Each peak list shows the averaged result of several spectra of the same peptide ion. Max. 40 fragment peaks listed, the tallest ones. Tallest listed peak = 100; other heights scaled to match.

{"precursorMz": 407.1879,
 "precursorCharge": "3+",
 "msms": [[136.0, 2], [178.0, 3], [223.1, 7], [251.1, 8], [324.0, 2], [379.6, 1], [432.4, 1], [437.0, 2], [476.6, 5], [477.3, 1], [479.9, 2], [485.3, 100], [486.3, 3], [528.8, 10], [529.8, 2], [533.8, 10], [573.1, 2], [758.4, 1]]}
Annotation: 485.3 y4 | 251.1 b2 | 223.1 a2 | 486.3 y4 isotope | 324.0 y8+++ | 758.4 y6
Call: YSPNWSHSNK
Certainty: 99%
Formula: C54H74N16O17
Share of listed intensity explained: 74%
Bonds covered: 3 of 9

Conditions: Source species: Escherichia coli. Spectra were acquired by CID fragmentation. Low-resolution MS/MS; allow 0.5 m/z on fragment masses.